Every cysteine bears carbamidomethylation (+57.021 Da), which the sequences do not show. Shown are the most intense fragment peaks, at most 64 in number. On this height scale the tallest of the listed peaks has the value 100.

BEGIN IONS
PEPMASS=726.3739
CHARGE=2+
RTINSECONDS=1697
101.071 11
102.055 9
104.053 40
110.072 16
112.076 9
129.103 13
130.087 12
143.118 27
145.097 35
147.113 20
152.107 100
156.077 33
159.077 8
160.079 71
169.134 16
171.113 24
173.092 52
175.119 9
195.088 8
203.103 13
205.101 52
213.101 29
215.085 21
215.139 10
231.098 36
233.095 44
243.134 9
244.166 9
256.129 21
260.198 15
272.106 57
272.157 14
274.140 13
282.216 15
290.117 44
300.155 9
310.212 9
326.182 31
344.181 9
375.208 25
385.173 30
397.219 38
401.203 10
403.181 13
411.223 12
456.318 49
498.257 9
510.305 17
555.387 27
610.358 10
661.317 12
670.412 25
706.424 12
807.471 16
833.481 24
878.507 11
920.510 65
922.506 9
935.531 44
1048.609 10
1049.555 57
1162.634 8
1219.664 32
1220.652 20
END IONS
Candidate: MTGLESYDVK[Crotonyl]IK 0.99
Theoretical neutral mass: 1450.7378 Da
Precursor error: -3.1 ppm
Matched intensity: 41%
Cleavages seen: 10 of 11
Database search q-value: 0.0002
Source protein: Protein GnsA (gnsA, P0AC92)
Precursor neutral mass: 1450.733 Da
Residues whose order the peaks leave open: M1-T2
Annotation:
102.06: imm E
104.05: imm M
129.10: y1-18
130.09: y1-17
147.11: y1
205.10: a2
215.09: b2-18
233.10: b2
260.20: y2
272.11: b3-18
290.12: b3
300.16: internal GLE
401.20: internal TGLE
411.22: internal DVK[Crotonyl]
456.32: y3
555.39: y4
670.41: y5
833.48: y6
920.51: y7
1049.56: y8
1162.63: y9
1219.66: y10

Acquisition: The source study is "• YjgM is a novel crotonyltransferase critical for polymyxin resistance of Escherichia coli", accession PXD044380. Source species: Escherichia coli. The study asks whether lysine crotonylation occurs in Escherichia coli and how the crotonyltransferase YjgM affects polymyxin resistance through crotonylation of PmrA. Crotonylated peptides were enriched from whole-cell protein digests and analysed by LC-MS/MS. Only one wild-type run is deposited here. Sample conditions: material: whole-cell protein; genotype: wild type; extract: crotonyl-lysine peptide enrichment. Proteins were proteolysed with trypsin. Setup: Q Exactive, HCD.